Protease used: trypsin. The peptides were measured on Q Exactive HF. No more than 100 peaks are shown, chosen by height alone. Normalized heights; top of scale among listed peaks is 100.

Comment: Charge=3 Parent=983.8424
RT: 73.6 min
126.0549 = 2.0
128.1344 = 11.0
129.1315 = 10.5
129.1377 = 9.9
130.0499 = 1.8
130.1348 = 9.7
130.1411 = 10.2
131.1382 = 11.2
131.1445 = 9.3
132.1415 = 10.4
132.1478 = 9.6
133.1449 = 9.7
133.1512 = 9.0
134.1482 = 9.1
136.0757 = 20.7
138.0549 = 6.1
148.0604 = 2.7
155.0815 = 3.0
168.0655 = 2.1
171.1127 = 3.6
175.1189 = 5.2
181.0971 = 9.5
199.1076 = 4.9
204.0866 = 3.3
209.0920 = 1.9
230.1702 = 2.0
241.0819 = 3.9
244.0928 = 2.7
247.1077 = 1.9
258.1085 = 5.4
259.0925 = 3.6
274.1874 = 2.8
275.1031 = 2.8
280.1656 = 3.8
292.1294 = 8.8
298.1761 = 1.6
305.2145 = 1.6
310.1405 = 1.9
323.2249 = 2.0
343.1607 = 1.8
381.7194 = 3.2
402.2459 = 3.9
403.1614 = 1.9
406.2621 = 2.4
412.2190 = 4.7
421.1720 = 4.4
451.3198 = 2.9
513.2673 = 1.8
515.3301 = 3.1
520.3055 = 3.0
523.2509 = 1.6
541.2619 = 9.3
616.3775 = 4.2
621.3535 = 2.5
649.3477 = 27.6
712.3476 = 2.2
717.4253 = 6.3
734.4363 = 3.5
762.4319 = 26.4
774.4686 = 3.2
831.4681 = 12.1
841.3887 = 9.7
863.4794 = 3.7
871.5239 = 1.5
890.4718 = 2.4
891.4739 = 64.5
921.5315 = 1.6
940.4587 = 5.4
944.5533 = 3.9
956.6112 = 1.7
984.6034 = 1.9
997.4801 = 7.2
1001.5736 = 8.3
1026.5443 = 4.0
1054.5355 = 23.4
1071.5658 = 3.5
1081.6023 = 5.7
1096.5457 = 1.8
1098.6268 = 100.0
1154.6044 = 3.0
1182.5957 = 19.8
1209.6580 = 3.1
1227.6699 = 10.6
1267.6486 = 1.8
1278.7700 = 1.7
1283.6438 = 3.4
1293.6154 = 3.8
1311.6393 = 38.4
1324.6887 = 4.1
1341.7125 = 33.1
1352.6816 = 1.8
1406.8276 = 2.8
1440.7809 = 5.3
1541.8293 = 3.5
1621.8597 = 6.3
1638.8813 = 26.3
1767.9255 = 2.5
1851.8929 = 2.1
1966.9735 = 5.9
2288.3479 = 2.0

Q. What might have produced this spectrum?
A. (tmtpro)-TNEIEYQEPTVNEPGLNTTLQVR, high

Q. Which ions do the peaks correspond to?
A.
y1 175.12
y2 274.19
y3 402.25
y4 515.33
y5 616.38
y6 717.43
y7 831.47
y8 944.55
y9 1001.57
y10 1098.63
y11 1227.67
y12 1341.71
y13 1440.78
y14 1541.83
y15 1638.88
y16 1767.93
b1 406.26
b2 520.31
b3 649.35
b4 762.43
b5 891.47
b6 1054.54
b7 1182.60
b8 1311.64
b13 1851.89
y10-NH3 1081.60
y11-H2O 1209.66
y12-NH3 1324.69
y15-NH3 1621.86
a3 621.35
a4 734.44
a5 863.48
a6 1026.54
a7 1154.60
a8 1283.64
int PG 155.08
int GL 171.11
int PT-H2O 181.10
int PT 199.11
int NE 244.09
int QE 258.11
int PTV-H2O 280.17
int YQ 292.13
int PTV 298.18
int VNE 343.16
int EYQ-H2O 403.16
int PTVN 412.22
int EYQ 421.17
int PTVNE 541.26
imm(Y) 136.08
tag ion 305.21
reporter 128.13
reporter 129.13
reporter 129.14
reporter 130.13
reporter 130.14
reporter 131.14
reporter 131.14
reporter 132.14
reporter 132.15
reporter 133.14
reporter 133.15
reporter 134.15

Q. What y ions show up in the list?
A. y1, y2, y3, y4, y5, y6, y7, y8, y9, y10, y11, y12, y13, y14, y15 and y16.

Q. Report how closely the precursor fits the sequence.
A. With a calculated m/z of 983.8423, the error comes to +0.1 ppm.

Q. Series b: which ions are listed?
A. b1, b2, b3, b4, b5, b6, b7, b8 and b13.

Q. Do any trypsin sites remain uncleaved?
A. No, none.